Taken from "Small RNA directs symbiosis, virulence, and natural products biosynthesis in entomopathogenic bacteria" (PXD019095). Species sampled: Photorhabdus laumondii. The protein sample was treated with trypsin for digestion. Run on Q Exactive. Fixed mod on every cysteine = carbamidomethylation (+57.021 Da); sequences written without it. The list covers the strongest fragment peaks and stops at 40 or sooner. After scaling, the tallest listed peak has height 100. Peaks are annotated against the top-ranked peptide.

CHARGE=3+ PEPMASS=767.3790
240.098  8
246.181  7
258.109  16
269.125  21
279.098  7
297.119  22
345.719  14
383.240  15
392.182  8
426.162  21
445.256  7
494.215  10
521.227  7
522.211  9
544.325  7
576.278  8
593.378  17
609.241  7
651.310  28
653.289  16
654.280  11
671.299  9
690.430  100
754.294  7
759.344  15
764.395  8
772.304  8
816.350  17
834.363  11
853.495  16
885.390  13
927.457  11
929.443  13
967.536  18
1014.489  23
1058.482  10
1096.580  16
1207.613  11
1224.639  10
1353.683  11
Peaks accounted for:
y2 +VK: 246.181
y3 +H: 383.240
y5 +PL: 593.378
y6 +P: 690.430
y6^2: 345.719
y7 +Y: 853.495
y8 +N: 967.536
y9 +E: 1096.580
y10 +Q: 1224.639
y11 +E: 1353.683
b7: 671.299
b8 +Y: 834.363
y10-NH3: 1207.613
b4-NH3: 297.119
b5-NH3: 426.162
b7-H2O: 653.289
b7-NH3: 654.280
b8-H2O: 816.350
b10-H2O: 1058.482
internal EQ-H2O: 240.098
internal EQ: 258.109
internal DY: 279.098
internal IDY: 392.182
internal PPLH: 445.256
internal EIDY: 521.227
internal PPLHV: 544.325
Hits:
#1 QGGAEIDYLEQENYPPLHVK | 0.99
Modifications: none
Formula: C103H154N26O34
Calculated monoisotopic mass: 2299.1121 Da
Precursor mass error: +1.3 ppm
Explained intensity: 69%
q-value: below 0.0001
Protein match: 3-phosphoshikimate 1-carboxyvinyltransferase (aroA, Q7N6D5)
Residues: 135-154
Observed mass: 2299.115 Da
Residues the ladder does not order: Q1-D7, P16-L17, V19-K20